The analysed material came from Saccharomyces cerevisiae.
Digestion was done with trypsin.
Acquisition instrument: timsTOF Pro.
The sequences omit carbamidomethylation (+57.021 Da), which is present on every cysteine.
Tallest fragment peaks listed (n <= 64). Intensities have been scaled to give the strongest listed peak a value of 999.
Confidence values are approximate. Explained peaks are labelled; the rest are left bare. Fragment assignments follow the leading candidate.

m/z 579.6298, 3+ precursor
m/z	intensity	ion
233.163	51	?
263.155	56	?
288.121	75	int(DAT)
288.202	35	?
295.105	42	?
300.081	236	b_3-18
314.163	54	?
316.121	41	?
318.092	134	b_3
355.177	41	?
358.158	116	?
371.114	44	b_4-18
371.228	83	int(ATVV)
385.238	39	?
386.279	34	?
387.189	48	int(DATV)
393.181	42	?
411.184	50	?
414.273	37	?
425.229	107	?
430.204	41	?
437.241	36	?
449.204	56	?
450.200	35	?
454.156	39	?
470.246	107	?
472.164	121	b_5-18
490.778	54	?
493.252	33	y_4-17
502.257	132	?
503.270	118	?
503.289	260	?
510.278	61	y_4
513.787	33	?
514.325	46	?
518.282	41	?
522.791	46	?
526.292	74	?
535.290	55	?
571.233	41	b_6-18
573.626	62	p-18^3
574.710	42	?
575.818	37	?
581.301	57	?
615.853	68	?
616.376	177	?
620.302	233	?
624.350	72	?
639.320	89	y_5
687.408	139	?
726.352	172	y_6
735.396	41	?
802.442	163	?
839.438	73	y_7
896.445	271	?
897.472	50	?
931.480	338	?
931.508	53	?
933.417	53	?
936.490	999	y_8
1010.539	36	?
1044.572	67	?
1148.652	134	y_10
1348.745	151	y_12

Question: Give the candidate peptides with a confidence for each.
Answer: DSDATVVLPLSEHTPR
Conf.: 0.99
Other contenders: none

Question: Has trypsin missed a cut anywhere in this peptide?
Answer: No, none.

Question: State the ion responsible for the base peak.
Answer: The peak at m/z 936.490 comes from y_8, that is, the last 8 residues (PLSEHTPR), charge 1+.

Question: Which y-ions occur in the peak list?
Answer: y4, y5, y6, y7, y8, y10 and y12.